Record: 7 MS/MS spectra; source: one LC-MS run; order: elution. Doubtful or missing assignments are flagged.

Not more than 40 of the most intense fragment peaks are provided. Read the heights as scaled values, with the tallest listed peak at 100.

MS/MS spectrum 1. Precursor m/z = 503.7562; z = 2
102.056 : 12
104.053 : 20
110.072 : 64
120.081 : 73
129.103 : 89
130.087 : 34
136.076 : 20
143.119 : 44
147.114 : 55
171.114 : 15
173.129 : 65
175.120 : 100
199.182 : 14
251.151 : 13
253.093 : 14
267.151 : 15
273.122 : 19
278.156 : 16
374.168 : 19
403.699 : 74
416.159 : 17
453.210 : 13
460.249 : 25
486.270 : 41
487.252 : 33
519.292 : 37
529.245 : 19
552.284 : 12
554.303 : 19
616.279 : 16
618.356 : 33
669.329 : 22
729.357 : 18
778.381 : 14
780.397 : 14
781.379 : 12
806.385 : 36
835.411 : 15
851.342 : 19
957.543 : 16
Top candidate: SIHDYLMK (very strong, 99%)
Matched peaks:
- 104.053: imm. M
- 110.072: imm. H
- 129.103: y1-H2O
- 130.087: y1-NH3
- 136.076: imm. Y
- 147.114: y1
- 173.129: a2
- 278.156: y2
- 403.699: y6^2
- 416.159: int(HDY)
- 453.210: b4
- 529.245: int(IHDY)
- 554.303: y4
- 616.279: b5
- 669.329: y5
- 729.357: b6
- 806.385: y6

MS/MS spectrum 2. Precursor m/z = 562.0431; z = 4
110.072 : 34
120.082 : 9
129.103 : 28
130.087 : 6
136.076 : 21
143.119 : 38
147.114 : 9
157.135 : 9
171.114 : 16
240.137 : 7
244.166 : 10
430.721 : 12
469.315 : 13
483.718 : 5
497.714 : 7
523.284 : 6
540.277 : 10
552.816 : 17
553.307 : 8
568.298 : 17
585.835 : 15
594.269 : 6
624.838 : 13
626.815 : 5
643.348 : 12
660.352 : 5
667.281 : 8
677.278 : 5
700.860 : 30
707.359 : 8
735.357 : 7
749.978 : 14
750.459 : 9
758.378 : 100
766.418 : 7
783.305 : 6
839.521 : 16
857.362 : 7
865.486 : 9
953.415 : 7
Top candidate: IFM[Oxidation]GGGVGYVIGAGTQHDPKPK (strong, 90%)
Matched peaks:
- 110.072: imm. H
- 120.082: imm. F
- 129.103: y1-H2O
- 130.087: y1-NH3
- 136.076: imm. Y
- 147.114: y1
- 244.166: y2
- 469.315: y4
- 523.284: y15^3
- 568.298: y11^2
- 624.838: y12^2
- 707.359: a8
- 735.357: b8

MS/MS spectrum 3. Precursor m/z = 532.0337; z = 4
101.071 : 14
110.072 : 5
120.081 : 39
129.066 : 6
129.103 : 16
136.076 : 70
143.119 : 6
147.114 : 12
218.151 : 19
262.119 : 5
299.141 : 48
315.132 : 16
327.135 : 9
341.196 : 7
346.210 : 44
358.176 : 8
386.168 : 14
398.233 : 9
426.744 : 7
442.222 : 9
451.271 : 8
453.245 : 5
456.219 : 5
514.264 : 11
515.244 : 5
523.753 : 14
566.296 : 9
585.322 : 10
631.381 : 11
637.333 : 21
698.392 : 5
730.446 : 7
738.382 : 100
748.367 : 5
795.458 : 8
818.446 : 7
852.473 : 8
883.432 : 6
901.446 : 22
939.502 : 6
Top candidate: GAFNAVRVEGNASGPIMLHGK (strong, 90%)
Matched peaks:
- 101.071: a2
- 110.072: imm. H
- 120.081: imm. F
- 129.066: b2
- 129.103: y1-H2O
- 147.114: y1
- 341.196: y3
- 398.233: y7^2
- 426.744: y8^2
- 585.322: y5
- 795.458: y7
- 852.473: y8
- 939.502: y9
Likely co-fragmented peptide: YYTADYLR, charge 2, m/z 532.76; its peaks: b2 327.135, y3 451.271, y4 566.296, y5 637.333, y6 738.382, y7 901.446

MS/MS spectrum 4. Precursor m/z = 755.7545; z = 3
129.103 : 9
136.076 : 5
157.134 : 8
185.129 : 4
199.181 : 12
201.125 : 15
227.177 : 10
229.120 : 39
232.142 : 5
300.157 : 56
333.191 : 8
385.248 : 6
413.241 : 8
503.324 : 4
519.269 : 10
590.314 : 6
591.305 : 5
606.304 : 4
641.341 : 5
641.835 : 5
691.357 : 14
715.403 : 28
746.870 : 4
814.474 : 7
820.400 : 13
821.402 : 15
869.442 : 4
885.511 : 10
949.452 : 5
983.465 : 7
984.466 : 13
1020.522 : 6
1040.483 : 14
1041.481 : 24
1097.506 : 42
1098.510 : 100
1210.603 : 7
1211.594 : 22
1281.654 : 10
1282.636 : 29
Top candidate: LLADPSKALGEEGVAVPDGVTVK (strong, 90%)
Matched peaks:
- 129.103: y1-H2O
- 199.181: a2
- 227.177: b2
- 385.248: a4
- 413.241: b4
- 503.324: y5
- 641.341: b13^2
- 641.835: y13-NH3^2
- 715.403: y7
- 814.474: y8
- 885.511: y9
Likely co-fragmented peptide: VEALGGYETAWTGR, charge 2, m/z 755.38; its peaks: b2 229.120, y2 232.142, b3 300.157, y3 333.191, y4 519.269, y6 691.357, y7 820.400, y8 983.465, y9 1040.483, y10 1097.506

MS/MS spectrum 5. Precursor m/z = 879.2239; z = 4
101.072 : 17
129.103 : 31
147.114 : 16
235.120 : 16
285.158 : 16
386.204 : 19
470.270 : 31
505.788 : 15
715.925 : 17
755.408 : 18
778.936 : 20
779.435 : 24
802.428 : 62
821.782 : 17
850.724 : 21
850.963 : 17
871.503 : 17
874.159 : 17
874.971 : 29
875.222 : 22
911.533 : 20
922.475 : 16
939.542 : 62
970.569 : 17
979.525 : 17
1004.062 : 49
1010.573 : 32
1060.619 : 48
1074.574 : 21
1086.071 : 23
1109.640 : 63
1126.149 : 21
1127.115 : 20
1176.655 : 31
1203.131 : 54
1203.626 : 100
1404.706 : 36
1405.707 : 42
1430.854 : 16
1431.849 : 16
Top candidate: DRLEAGILAAVPHSQINGDTAHRLPNTTSIAFK (weak, 60%)
Matched peaks:
- 101.072: imm. Q
- 129.103: y1-H2O
- 147.114: y1
- 235.120: int(PH)
- 285.158: int(ING)
- 470.270: b9^2
- 505.788: b10^2
- 755.408: b7
- 778.936: y14^2
- 779.435: y14^2 13C
- 802.428: y22^3
- 874.971: precursor-NH3^4
- 875.222: precursor-NH3^4 13C
- 911.533: a9
- 939.542: b9
- 979.525: b19^2
- 1010.573: b10
- 1086.071: y20^2
- 1109.640: b11
- 1203.131: y22^2
- 1203.626: b23-NH3^2

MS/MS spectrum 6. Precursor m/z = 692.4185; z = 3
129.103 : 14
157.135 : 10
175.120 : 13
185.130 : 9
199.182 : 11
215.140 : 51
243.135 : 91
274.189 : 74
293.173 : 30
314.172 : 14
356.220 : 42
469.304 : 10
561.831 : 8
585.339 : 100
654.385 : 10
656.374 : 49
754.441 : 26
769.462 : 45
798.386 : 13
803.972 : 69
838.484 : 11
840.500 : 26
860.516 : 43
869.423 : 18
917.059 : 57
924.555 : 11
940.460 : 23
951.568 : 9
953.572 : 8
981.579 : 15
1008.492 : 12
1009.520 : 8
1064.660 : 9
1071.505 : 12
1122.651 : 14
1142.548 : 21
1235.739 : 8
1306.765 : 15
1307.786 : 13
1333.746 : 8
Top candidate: LELIVAREPTLALAPVDVR (very strong, 99%)
Matched peaks:
- 157.135: int(LA-CO)
- 175.120: y1
- 185.130: int(LA)
- 215.140: a2
- 243.135: b2
- 274.189: y2
- 293.173: y5^2
- 356.220: b3
- 469.304: b4
- 561.831: b10^2
- 585.339: y5
- 656.374: y6
- 754.441: y14^2
- 769.462: y7
- 803.972: y15^2
- 840.500: y8
- 860.516: y16^2
- 917.059: y17^2
- 924.555: b8
- 953.572: y9
- 981.579: y18^2
- 1122.651: b10
- 1235.739: b11
- 1306.765: b12
Likely co-fragmented peptide: LEAMAAMDYLTR, charge 2, m/z 692.84; its peaks: b3 314.172, y6 798.386, y7 869.423, y8 940.460, y9 1071.505

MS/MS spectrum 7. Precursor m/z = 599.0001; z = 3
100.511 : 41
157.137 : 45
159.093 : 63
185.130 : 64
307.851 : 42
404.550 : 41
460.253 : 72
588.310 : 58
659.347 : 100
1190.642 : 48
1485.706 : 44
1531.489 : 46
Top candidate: AIAPLELWELAQGEVR (strong, 90%)
Matched peaks:
- 157.137: a2
- 159.093: imm. W
- 185.130: b2
- 460.253: y4
- 588.310: y5
- 659.347: y6

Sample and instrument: Experimental condition: material: cells; genotype: wild type; treatment: electron donor: methanol; dose: 20 mM; medium: sulfate basal medium with cobalt and vitamin B12; time: mid-exponential phase. The protease here was trypsin. The mass spectrometer used was Orbitrap Exploris 480, with HCD as the fragmentation method.